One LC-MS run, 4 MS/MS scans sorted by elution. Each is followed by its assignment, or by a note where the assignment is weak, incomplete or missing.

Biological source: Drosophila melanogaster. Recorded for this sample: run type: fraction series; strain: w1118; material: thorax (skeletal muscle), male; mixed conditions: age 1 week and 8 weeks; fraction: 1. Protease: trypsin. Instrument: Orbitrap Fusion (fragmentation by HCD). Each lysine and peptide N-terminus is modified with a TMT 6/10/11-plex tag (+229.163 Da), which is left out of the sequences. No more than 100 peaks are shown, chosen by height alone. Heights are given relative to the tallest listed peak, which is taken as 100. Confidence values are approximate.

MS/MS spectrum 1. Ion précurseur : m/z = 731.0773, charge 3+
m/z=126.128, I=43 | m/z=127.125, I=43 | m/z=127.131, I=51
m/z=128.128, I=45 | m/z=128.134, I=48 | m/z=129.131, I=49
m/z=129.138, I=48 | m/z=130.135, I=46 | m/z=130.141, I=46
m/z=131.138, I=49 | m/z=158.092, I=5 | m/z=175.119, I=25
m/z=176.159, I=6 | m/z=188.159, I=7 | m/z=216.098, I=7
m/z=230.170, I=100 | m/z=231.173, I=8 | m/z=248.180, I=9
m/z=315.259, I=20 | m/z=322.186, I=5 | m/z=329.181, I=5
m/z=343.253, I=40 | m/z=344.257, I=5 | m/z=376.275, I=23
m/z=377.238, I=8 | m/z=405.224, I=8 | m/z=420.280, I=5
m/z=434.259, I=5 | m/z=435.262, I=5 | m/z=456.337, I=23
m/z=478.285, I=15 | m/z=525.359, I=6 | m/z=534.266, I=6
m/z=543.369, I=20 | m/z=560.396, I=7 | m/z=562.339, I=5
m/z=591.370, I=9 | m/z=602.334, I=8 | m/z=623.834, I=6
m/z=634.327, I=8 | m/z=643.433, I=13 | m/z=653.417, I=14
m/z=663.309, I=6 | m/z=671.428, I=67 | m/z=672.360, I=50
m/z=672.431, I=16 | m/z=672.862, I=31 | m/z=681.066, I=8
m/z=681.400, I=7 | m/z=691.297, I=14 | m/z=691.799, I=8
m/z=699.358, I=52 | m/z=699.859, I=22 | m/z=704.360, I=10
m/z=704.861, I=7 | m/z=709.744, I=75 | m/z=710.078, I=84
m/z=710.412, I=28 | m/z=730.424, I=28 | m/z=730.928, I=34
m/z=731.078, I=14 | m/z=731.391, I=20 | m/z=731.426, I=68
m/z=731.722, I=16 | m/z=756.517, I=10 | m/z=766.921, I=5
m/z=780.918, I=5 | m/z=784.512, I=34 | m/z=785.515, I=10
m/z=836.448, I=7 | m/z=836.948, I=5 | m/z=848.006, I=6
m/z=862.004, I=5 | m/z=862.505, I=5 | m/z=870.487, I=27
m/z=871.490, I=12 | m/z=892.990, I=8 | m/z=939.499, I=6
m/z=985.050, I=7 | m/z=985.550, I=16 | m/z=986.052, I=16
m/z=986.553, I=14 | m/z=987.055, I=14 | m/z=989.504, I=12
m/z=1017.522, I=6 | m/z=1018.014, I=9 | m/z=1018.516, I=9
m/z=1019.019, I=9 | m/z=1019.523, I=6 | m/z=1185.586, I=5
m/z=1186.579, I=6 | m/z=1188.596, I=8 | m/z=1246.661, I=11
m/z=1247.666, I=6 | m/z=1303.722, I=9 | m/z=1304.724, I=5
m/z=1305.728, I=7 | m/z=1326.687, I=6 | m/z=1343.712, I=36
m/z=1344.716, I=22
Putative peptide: LISQIPPKEEEM[Oxidation]FR
Certainty: very high, 99%
Monoisotopic mass: 2190.2124 Da
Fragment ions:
126.128,tag reporter
127.125,tag reporter
127.131,tag reporter
128.128,tag reporter
128.134,tag reporter
129.131,tag reporter
129.138,tag reporter
130.135,tag reporter
130.141,tag reporter
131.138,tag reporter
158.092,y1-NH3
175.119,y1
230.170,tag ion
231.173,tag ion 13C
315.259,a1
322.186,y2
329.181,internal ISQ
343.253,b1
344.257,b1 13C
405.224,y3-CH4SO
456.337,b2
525.359,b3-H2O
534.266,y4-CH4SO
543.369,b3
643.433,a4
653.417,b4-H2O
663.309,y5-CH4SO
671.428,b4
672.360,y9-CH4SO++
672.431,b4 13C
672.862,y9-CH4SO++ 13C
704.360,y9++
704.861,y9++ 13C
709.744,precursor-CH4SO+++
710.078,precursor-CH4SO+++ 13C
710.412,precursor-CH4SO+++ 13C2
731.078,precursor+++
756.517,a5
784.512,b5
785.515,b5 13C
862.004,b11++
862.505,b11++ 13C
939.499,internal PPKEEE
1246.661,y8-CH4SO
1247.666,y8-CH4SO 13C
1343.712,y9-CH4SO
1344.716,y9-CH4SO 13C

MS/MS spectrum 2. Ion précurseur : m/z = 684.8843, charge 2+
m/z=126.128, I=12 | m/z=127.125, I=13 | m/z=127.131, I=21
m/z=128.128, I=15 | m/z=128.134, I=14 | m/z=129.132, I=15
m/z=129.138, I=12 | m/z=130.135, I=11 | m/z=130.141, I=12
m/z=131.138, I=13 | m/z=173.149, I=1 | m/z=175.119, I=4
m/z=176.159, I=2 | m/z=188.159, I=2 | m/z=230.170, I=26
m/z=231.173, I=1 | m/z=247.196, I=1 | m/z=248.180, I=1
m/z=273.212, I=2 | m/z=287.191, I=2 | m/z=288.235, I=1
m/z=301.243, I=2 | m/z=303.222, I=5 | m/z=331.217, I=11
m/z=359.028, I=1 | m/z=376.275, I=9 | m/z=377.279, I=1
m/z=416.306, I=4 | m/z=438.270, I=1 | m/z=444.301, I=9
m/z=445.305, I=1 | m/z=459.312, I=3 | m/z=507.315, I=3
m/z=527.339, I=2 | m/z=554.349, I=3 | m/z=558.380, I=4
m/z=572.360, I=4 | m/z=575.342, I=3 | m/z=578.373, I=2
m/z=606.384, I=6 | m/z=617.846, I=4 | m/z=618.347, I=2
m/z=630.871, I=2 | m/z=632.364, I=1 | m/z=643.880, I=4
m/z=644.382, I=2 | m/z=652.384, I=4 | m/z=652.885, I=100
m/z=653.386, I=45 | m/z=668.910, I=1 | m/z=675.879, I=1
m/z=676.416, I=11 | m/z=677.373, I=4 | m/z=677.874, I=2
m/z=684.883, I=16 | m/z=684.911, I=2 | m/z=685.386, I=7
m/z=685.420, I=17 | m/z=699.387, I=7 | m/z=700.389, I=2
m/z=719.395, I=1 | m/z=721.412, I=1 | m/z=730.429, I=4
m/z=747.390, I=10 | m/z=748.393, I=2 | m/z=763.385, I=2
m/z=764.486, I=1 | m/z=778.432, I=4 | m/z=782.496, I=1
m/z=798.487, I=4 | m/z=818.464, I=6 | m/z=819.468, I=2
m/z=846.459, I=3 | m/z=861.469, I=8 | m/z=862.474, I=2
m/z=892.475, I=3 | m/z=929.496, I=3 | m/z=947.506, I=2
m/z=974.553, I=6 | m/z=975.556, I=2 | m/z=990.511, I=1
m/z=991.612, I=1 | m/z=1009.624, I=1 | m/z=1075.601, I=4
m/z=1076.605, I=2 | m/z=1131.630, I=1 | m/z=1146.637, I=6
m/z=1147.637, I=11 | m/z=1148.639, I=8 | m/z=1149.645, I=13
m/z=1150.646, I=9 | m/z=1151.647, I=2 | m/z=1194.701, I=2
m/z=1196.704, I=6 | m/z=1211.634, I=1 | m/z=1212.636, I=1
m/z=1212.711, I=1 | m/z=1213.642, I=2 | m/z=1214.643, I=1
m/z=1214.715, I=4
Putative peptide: TLMGDVM[Oxidation]K
Certainty: moderate, 75%
Alternatives: TLM[Oxidation]GDVMK [very low, 25%]
Localization is not certain.
Fragment ions (first sequence):
126.128,tag reporter
127.125,tag reporter
127.131,tag reporter
128.128,tag reporter
128.134,tag reporter
129.132,tag reporter
129.138,tag reporter
130.135,tag reporter
130.141,tag reporter
131.138,tag reporter
230.170,tag ion
231.173,tag ion 13C
303.222,a1
331.217,b1
376.275,y1
377.279,y1 13C
416.306,a2
444.301,b2
445.305,b2 13C
459.312,y2-CH4SO
558.380,y3-CH4SO
575.342,b3
632.364,b4
652.885,precursor-CH4SO++
653.386,precursor-CH4SO++ 13C
675.879,precursor-H2O++
684.883,precursor++
685.386,precursor++ 13C
719.395,y4-H2O
730.429,y5-CH4SO
747.390,b5
748.393,b5 13C
818.464,a6
819.468,a6 13C
846.459,b6
861.469,y6-CH4SO
862.474,y6-CH4SO 13C
929.496,b7-CH4SO
974.553,y7-CH4SO
975.556,y7-CH4SO 13C

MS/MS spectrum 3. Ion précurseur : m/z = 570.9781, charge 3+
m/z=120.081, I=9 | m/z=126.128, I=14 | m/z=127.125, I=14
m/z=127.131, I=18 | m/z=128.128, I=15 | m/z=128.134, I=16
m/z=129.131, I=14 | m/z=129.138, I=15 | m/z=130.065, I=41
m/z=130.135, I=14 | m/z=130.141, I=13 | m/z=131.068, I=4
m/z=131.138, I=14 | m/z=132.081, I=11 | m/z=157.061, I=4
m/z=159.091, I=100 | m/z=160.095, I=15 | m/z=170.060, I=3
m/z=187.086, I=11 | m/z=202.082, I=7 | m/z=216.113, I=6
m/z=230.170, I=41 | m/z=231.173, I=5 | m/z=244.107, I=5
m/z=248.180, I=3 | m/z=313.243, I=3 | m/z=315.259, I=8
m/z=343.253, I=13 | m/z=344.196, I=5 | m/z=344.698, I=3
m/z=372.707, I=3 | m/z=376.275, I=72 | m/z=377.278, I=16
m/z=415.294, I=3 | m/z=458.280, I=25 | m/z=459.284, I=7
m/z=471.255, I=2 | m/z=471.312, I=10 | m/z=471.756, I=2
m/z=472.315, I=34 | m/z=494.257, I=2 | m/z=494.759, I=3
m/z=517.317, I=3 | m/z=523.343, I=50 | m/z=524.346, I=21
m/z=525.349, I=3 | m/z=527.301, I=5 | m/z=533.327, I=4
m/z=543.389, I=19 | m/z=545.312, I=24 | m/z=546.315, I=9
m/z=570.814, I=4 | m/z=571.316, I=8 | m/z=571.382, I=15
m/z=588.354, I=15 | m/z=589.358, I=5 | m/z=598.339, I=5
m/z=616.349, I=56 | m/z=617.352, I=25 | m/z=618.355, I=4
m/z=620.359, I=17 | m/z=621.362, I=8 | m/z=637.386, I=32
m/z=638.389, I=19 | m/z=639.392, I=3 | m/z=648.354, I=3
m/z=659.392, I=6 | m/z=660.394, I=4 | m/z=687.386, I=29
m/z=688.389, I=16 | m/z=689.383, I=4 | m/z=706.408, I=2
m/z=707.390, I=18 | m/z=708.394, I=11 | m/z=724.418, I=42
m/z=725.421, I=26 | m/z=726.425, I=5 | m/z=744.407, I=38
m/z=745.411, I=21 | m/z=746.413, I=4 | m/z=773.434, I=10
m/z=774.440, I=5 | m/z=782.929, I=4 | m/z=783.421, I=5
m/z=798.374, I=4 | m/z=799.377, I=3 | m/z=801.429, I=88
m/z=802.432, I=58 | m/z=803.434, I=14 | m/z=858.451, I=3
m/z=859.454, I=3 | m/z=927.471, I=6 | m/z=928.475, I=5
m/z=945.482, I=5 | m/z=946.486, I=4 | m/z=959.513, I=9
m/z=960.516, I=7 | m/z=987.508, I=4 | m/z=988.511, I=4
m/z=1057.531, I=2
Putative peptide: LDSAAGGWSNFK
Certainty: very high, 99%
Monoisotopic mass: 1709.9143 Da
Fragment ions:
120.081,imm(F)
126.128,tag reporter
127.125,tag reporter
127.131,tag reporter
128.128,tag reporter
128.134,tag reporter
129.131,tag reporter
129.138,tag reporter
130.135,tag reporter
130.141,tag reporter
131.138,tag reporter
159.091,imm(W)
160.095,imm(W) 13C
202.082,internal SN
216.113,internal GW-CO
230.170,tag ion
231.173,tag ion 13C
244.107,internal GW
315.259,a1
343.253,b1
376.275,y1
377.278,y1 13C
458.280,b2
459.284,b2 13C
517.317,a3
523.343,y2
524.346,y2 13C
525.349,y2 13C2
527.301,b3-H2O
545.312,b3
546.315,b3 13C
588.354,a4
589.358,a4 13C
598.339,b4-H2O
616.349,b4
617.352,b4 13C
618.355,b4 13C2
620.359,y3-NH3
621.362,y3-NH3 13C
637.386,y3
638.389,y3 13C
639.392,y3 13C2
659.392,a5
660.394,a5 13C
687.386,b5
688.389,b5 13C
706.408,y4-H2O
707.390,y4-NH3
708.394,y4-NH3 13C
724.418,y4
725.421,y4 13C
726.425,y4 13C2
744.407,b6
745.411,b6 13C
746.413,b6 13C2
773.434,a7
774.440,a7 13C
783.421,b7-H2O
801.429,b7
802.432,b7 13C
803.434,b7 13C2
959.513,a8
960.516,a8 13C
987.508,b8
988.511,b8 13C

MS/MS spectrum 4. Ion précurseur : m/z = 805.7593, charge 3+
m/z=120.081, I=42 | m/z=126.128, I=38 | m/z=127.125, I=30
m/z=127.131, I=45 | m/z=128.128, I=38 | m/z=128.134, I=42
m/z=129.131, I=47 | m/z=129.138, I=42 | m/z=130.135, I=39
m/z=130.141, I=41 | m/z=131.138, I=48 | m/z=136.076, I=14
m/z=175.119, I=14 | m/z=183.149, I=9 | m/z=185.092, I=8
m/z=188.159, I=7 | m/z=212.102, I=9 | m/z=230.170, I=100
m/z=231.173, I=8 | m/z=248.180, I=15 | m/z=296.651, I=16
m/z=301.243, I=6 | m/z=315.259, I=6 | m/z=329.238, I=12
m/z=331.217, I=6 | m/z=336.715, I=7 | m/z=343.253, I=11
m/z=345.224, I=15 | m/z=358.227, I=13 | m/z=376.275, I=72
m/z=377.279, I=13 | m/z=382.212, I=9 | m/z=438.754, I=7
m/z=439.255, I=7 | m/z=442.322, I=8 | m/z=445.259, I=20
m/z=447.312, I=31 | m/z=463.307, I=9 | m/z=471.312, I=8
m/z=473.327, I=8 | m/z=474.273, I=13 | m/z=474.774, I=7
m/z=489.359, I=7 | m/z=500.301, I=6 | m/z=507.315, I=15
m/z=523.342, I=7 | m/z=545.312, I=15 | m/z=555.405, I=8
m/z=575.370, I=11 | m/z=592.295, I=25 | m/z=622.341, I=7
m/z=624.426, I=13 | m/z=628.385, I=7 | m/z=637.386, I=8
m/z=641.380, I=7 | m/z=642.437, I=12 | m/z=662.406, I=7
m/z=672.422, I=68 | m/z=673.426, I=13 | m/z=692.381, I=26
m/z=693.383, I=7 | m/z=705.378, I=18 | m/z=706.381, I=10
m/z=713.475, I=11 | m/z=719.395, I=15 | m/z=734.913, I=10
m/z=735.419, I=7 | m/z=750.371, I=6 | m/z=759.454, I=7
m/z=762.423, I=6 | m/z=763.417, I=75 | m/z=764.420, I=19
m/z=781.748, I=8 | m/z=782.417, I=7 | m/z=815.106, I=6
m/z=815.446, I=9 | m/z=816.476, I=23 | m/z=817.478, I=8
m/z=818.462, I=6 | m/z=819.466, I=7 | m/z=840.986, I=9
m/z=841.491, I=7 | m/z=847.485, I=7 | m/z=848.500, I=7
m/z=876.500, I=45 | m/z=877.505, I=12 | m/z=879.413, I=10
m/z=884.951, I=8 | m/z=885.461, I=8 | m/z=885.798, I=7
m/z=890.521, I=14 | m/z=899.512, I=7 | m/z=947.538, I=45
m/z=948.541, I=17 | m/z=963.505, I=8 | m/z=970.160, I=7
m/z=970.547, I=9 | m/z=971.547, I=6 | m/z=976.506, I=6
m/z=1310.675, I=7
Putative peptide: ESVFAIAFTDAAM[Oxidation]GSPQAK
Certainty: very high, 99%
Monoisotopic mass: 2414.2557 Da
Fragment ions:
120.081,imm(F)
126.128,tag reporter
127.125,tag reporter
127.131,tag reporter
128.128,tag reporter
128.134,tag reporter
129.131,tag reporter
129.138,tag reporter
130.135,tag reporter
130.141,tag reporter
131.138,tag reporter
230.170,tag ion
231.173,tag ion 13C
331.217,a1
336.715,y4++
376.275,y1
377.279,y1 13C
447.312,y2
545.312,b3
575.370,y3
672.422,y4
673.426,y4 13C
692.381,b4
693.383,b4 13C
735.419,a5
759.454,y5
763.417,b5
764.420,b5 13C
816.476,y6
817.478,y6 13C
848.500,a6
876.500,b6
877.505,b6 13C
899.512,y7-CH4SO
947.538,b7
948.541,b7 13C
963.505,y7
970.547,y8-CH4SO
971.547,y8-CH4SO 13C
976.506,y17-H2O++
1310.675,b10